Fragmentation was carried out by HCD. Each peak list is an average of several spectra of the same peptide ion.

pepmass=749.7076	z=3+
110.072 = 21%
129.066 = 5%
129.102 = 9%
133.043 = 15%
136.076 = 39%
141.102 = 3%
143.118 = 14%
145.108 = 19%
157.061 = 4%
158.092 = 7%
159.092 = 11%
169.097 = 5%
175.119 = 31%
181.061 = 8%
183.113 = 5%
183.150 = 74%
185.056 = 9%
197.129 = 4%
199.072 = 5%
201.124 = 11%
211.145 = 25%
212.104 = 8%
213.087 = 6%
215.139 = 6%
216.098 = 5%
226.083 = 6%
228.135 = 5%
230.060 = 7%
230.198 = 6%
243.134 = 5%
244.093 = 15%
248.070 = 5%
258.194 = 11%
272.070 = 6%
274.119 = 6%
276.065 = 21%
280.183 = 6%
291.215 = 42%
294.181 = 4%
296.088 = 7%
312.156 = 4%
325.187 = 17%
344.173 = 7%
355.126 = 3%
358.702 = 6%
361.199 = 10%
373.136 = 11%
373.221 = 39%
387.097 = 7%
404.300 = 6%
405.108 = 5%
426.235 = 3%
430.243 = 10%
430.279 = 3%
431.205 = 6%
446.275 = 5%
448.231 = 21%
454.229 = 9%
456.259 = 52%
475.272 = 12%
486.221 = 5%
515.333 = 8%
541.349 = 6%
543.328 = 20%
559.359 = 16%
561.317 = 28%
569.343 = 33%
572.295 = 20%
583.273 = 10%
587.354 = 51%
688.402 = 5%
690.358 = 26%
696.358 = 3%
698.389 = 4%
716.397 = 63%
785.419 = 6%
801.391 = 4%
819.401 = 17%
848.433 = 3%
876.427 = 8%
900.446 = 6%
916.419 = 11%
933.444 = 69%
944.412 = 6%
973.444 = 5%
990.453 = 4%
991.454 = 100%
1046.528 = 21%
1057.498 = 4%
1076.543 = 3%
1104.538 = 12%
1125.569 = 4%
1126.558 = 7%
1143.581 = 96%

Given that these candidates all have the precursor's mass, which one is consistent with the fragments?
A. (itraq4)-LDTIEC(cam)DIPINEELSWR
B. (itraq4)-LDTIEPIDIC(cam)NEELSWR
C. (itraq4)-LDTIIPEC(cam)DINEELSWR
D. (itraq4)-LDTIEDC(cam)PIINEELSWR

Option: A; peptide: (itraq4)-LDTIEC(cam)DIPINEELSWR. Compare the matched b and y ions: 17 for A, 11 for B, 11 for C and 13 for D.

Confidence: 99%
Marked peaks:
m/z 133.043: imm. C(cam)
m/z 145.108: intact tag
m/z 158.092: y1-NH3
m/z 159.092: imm. W
m/z 175.119: y1
m/z 183.113: internal LS-H2O
m/z 183.150: internal IP-CO
m/z 197.129: internal TI-H2O
m/z 201.124: internal LS
m/z 211.145: internal IP
m/z 215.139: internal TI
m/z 216.098: internal NE-CO
m/z 226.083: internal NE-H2O
m/z 228.135: internal IN
m/z 230.198: a1
m/z 243.134: internal IE
m/z 244.093: internal NE
m/z 248.070: internal C(cam)D-CO
m/z 258.194: b1
m/z 274.119: internal SW
m/z 276.065: internal C(cam)D
m/z 325.187: internal PIN
m/z 344.173: y2-NH3
m/z 355.126: internal NEE-H2O
m/z 361.199: y2
m/z 373.136: internal NEE
m/z 373.221: b2
m/z 387.097: internal EC(cam)D-H2O
m/z 405.108: internal EC(cam)D
m/z 431.205: y3-NH3
m/z 446.275: a3
m/z 448.231: y3
m/z 454.229: internal PINE
m/z 456.259: b3-H2O
m/z 486.221: internal INEE
m/z 559.359: a4
m/z 561.317: y4
m/z 569.343: b4-H2O
m/z 572.295: y9++
m/z 583.273: internal PINEE
m/z 587.354: b4
m/z 688.402: a5
m/z 690.358: y5
m/z 696.358: internal PINEEL
m/z 698.389: b5-H2O
m/z 716.397: b5
m/z 801.391: y6-H2O
m/z 819.401: y6
m/z 848.433: a6
m/z 876.427: b6
m/z 916.419: y7-NH3
m/z 933.444: y7
m/z 973.444: b7-H2O
m/z 991.454: b7
m/z 1046.528: y8
m/z 1076.543: a8
m/z 1104.538: b8
m/z 1125.569: y9-H2O
m/z 1126.558: y9-NH3
m/z 1143.581: y9